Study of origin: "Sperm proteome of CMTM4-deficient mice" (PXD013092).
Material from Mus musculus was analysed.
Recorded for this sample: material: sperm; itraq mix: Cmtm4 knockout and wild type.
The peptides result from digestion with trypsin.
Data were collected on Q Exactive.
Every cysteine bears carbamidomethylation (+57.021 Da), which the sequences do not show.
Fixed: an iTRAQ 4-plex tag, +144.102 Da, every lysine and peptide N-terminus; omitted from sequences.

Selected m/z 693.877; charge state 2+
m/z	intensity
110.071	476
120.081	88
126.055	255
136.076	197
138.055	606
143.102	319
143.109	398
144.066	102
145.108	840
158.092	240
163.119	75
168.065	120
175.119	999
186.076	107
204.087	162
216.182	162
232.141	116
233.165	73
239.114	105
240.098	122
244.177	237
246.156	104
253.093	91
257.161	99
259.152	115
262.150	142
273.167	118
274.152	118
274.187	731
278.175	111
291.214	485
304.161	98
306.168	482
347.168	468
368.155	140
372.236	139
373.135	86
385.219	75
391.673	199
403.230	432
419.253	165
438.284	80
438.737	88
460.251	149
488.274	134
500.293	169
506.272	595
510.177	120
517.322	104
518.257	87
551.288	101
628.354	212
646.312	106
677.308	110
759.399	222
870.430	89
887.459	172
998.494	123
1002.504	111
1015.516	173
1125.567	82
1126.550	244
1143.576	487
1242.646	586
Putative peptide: VQQQLQDEVR (0.99)
PTMs: only the fixed ones
Share of listed intensity explained: 43%
Bond coverage: 9 of 9
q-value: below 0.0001
Neutral mass: 1385.739 Da
Order not shown by the fragments: none
Peak identities:
cleaved tag 145.108
y_1-NH3 158.092
y_1 175.119
a_1 216.182
b_1 244.177
y_2-NH3 257.161
y_2 274.187
b_2 372.236
QDE internal 373.135
y_3-H2O 385.219
y_3 403.230
b_3 500.293
y_4 518.257
b_4 628.354
y_5 646.312
y_6 759.399
y_7-NH3 870.430
y_7 887.459
y_8-NH3 998.494
y_8 1015.516
y_9-H2O 1125.567
y_9-NH3 1126.550
y_9 1143.576